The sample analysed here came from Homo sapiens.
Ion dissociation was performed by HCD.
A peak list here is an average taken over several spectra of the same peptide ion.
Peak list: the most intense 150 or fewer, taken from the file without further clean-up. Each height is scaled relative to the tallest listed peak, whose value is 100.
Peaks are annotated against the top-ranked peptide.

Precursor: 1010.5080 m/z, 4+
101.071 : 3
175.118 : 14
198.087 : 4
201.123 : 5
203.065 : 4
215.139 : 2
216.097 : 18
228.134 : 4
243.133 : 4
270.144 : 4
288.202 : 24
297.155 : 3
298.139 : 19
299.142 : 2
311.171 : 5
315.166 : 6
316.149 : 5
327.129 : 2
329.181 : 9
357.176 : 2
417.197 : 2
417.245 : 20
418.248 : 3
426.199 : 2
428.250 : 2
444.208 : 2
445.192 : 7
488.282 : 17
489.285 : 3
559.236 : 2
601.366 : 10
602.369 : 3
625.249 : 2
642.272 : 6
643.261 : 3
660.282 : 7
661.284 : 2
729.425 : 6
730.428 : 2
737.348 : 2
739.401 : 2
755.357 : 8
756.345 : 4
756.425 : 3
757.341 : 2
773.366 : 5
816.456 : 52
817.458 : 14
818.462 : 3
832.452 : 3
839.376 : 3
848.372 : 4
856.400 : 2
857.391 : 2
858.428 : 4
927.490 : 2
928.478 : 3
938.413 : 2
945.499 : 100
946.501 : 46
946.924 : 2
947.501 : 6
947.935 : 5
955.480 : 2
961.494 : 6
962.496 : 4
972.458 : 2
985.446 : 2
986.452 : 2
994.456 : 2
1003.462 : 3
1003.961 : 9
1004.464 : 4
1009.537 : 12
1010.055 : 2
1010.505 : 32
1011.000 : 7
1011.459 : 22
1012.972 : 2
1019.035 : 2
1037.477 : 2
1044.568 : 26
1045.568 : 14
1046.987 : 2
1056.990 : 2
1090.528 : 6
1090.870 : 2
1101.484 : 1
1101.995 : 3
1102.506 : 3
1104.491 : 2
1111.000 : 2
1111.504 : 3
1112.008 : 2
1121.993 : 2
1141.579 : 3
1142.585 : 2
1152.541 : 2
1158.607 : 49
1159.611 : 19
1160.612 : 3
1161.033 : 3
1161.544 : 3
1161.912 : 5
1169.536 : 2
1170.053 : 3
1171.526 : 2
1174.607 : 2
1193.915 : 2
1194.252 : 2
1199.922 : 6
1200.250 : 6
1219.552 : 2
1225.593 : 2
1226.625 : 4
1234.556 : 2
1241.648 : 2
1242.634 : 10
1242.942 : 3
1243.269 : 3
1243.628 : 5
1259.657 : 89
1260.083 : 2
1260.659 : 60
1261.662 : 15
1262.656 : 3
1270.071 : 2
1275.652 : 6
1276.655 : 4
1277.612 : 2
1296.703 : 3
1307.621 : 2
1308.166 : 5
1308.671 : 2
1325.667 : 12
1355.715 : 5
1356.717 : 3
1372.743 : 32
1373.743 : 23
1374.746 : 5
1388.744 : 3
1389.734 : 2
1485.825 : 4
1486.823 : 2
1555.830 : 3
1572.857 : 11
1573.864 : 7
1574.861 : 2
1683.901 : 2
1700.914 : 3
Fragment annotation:
- y1, 175.118
- y2, 288.202
- y3, 417.245
- y4, 488.282
- y5, 601.366
- y6, 729.425
- y7, 816.456
- y8, 945.499
- y9, 1044.568
- y10, 1158.607
- y11, 1259.657
- y12, 1372.743
- y13, 1485.825
- y14, 1572.857
- y15, 1700.914
- b2, 203.065
- b3, 316.149
- b4, 445.192
- b5, 559.236
- b6, 660.282
- b7, 773.366
- b9, 1003.462
- b18++, 1012.972
- b21++, 1170.053
- y8-H2O, 927.490
- y8-NH3, 928.478
- y10-NH3, 1141.579
- y11-H2O, 1241.648
- y11-NH3, 1242.634
- y12-NH3, 1355.715
- y14-NH3, 1555.830
- y15-NH3, 1683.901
- b3-H2O, 298.139
- b6-H2O, 642.272
- b6-NH3, 643.261
- b7-H2O, 755.357
- b7-NH3, 756.345
- b8-H2O, 856.400
- b8-NH3, 857.391
- b9-H2O, 985.446
- b18-H2O++, 1003.961
- a4, 417.197
- precursor++++, 1010.505
- int. NT-H2O, 198.087
- int. SL, 201.123
- int. TL, 215.139
- int. NT, 216.097
- int. QV, 228.134
- int. LE, 243.133
- int. SQV-H2O, 297.155
- int. NTL-H2O, 311.171
- int. SQV, 315.166
- int. NTL, 329.181
- int. LEN, 357.176
- int. LSQV, 428.250
- int. SLEN, 444.208
- imm Q, 101.071
- b3-H2O M+1, 299.142
- y3 M+1, 418.248
- y4 M+1, 489.285
- y5 M+1, 602.369
- b6 M+1, 661.284
- y6 M+1, 730.428
- b7-NH3 M+1, 757.341
- y7 M+1, 817.458
- y7 M+2, 818.462
- y8 M+1, 946.501
- y8 M+2, 947.501
- b9-H2O M+1, 986.452
- b18-H2O++ M+1, 1004.464
- y9 M+1, 1045.568
- y10-NH3 M+1, 1142.585
- y10 M+1, 1159.611
- y10 M+2, 1160.612
- y11-NH3 M+1, 1243.628
- y11 M+1, 1260.659
- y11 M+2, 1261.662
- y11 M+3, 1262.656
- y12-NH3 M+1, 1356.717
- y12 M+1, 1373.743
- y12 M+2, 1374.746
- y13 M+1, 1486.823
- y14 M+1, 1573.864
- y14 M+2, 1574.861
Best match: DSLENTLTESEARYSSQLSQVQSLITNVESQLAEIR
Estimated confidence: 0.99
Runners-up: none close
Molecular formula: C169H280N48O66 | Calculated mass: 4038.0029 Da | Matched intensity: 80% | Bonds covered: 23 of 35 | Organism: Homo sapiens | Order not fixed by the main ion series: D1-S2, T8-E9, S10-L18, S19-V21